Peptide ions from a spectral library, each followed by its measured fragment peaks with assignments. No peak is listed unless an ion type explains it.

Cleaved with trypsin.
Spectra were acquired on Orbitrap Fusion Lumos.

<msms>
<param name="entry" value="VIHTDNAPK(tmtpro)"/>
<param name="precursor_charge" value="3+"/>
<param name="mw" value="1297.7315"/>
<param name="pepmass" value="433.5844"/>
<MZ>110.07 274.69 305.21 350.22 354.14 451.32 468.18 548.37 566.29 652.34 680.33 751.37</MZ>
<rel>20 53 10 14 7 100 15 63 11 8 23 6</rel>
<ann>"H immonium" "y2^2+" "tag ion" "b3" "internal-HTD" "y1" "internal-HTDN" "y2" "b5" "a6" "b6" "b7"</ann>
</msms>
How sure: 99%

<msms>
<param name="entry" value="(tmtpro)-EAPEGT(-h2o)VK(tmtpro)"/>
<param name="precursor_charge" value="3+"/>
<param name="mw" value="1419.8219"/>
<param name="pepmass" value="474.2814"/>
<MZ>227.10 284.12 305.21 345.73 406.26 434.26 451.32 477.30 505.29 550.39 602.34 690.45 703.40 731.39 770.40 788.41 801.48 819.49 871.45</MZ>
<rel>4 1 11 5 4 53 58 11 100 4 2 23 6 13 2 4 6 7 3</rel>
<ann>"internal-PE" "internal-PEG" "tag ion" "y4^2+" "a1" "b1" "y1" "a2" "b2" "y2" "b3" "y4" "a4" "b4" "b5-H2O" "b5" "y5-H2O" "y5" "b6"</ann>
</msms>
How sure: 90%

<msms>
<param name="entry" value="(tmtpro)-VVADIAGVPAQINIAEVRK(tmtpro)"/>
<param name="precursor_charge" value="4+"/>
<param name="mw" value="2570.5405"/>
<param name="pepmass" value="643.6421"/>
<MZ>141.10 169.10 242.15 286.14 297.16 305.21 353.75 376.29 404.28 410.24 451.32 453.79 503.35 514.98 515.31 524.28 567.35 574.39 623.89 679.41 687.92 689.41 706.49 723.44 763.45 771.97 802.50 821.50 850.01 873.53 885.53 889.54 906.57 930.56 1001.63 1002.63 1019.65 1029.62 1116.67 1133.69 1246.78</MZ>
<rel>4 4 1 2 13 3 3 1 15 2 7 3 14 7 12 4 9 7 11 3 17 95 3 18 5 100 15 3 6 8 3 2 3 33 2 2 2 4 1 6 2</rel>
<ann>"internal-PA-CO" "internal-PA" "internal-QI" "internal-VAD" "internal-PAQ" "tag ion" "y3^2+" "a1" "b1" "internal-PAQI" "y1" "y5^2+" "b2" "y11^3+" "y11^3+ iso1" "internal-PAQIN" "y7^2+" "b3" "y8^2+" "y9-NH3^2+" "y9^2+" "b4" "y3" "y10^2+" "y11-NH3^2+" "y11^2+" "b5" "y12^2+" "y13^2+" "b6" "y14^2+" "y5-NH3" "y5" "b7" "a8" "y6-NH3" "y6" "b8" "y7-NH3" "y7" "y8"</ann>
</msms>
How sure: 99%

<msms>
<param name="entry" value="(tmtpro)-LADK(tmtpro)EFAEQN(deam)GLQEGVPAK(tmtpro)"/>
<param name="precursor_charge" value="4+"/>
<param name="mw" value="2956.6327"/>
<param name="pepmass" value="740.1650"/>
<MZ>258.11 305.21 310.21 315.13 371.19 418.30 451.32 522.35 562.35 583.36 604.36 619.41 656.89 692.41 756.93 820.96 878.47 906.98 963.52 1120.58</MZ>
<rel>9 8 48 10 9 11 57 32 27 21 11 100 31 38 42 42 18 31 16 16</rel>
<ann>"internal-EQ" "tag ion" "y3^2+" "internal-QEG" "internal-LQE" "b1" "y1" "y2" "internal-K(tmtpro)E" "b5^2+" "b3" "y3" "b6^2+" "b7^2+" "b8^2+" "b9^2+" "b10^2+" "b11^2+" "b12^2+" "b15^2+"</ann>
</msms>
How sure: 98%

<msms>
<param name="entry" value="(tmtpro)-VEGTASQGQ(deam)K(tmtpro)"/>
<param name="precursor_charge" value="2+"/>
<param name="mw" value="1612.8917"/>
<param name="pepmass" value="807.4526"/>
<MZ>305.21 376.29 404.28 451.32 533.33 637.38 691.39 762.43 798.45 852.47 959.51 977.52 1081.58 1163.58 1210.61</MZ>
<rel>55 53 82 100 51 87 29 56 71 81 35 37 80 33 61</rel>
<ann>"tag ion" "a1" "b1" "y1" "b2" "y3" "b4" "b5" "prec-H2O^2+" "y5" "b7-H2O" "b7" "y8" "b9" "y9"</ann>
</msms>
How sure: 95%

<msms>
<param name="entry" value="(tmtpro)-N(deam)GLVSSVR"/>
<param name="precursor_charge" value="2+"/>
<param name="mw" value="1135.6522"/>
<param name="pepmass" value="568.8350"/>
<MZ>175.12 257.16 274.19 305.21 344.19 420.24 431.22 448.25 477.27 547.32 559.83 562.35 590.35 689.42 699.42 717.42 758.44 776.45 835.49 845.47 863.47</MZ>
<rel>36 6 4 5 5 15 5 4 3 4 11 6 40 18 5 100 6 10 3 16 13</rel>
<ann>"y1" "y2-NH3" "y2" "tag ion" "y3-NH3" "b1" "y4-NH3" "y4" "b2" "y5" "prec-H2O^2+" "a3" "b3" "b4" "y7-H2O" "y7" "b5-H2O" "b5" "a6" "b6-H2O" "b6"</ann>
</msms>
How sure: 99%